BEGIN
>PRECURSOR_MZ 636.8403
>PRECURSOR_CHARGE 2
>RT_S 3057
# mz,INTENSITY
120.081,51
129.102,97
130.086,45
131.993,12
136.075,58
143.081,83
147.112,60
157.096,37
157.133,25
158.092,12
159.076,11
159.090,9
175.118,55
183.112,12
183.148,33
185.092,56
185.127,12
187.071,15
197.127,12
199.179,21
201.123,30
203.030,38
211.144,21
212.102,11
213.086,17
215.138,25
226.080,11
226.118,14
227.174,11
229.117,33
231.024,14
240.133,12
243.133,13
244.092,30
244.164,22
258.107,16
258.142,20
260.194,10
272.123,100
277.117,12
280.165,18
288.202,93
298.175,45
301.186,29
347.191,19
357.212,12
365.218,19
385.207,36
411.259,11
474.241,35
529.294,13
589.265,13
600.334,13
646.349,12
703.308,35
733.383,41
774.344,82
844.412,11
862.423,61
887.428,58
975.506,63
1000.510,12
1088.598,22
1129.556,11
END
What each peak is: 157.096 [a2]; 158.092 [y1-NH3]; 175.118 [y1]; 185.092 [b2]; 258.107 [internal-AAD]; 280.165 [b3-H2O]; 288.202 [y2]; 298.175 [b3]; 411.259 [b4]; 646.349 [y6]; 733.383 [y7]; 844.412 [y8-H2O]; 862.423 [y8]; 975.506 [y9]; 1088.598 [y10]
Candidate: SPILESTAADLR
Conf.: 99%
Elemental formula: C54H93N15O20
Monoisotopic mass: 1271.6721 Da
Mass error: -4.8 ppm
Intensity explained: 28%
Precursor neutral mass: 1271.666 Da
Termini: one end was not made by the enzyme

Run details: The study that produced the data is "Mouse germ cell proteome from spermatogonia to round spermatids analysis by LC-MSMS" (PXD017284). Species sampled: Mus musculus. The peptides result from digestion with trypsin. Acquisition: HCD on Q Exactive HF.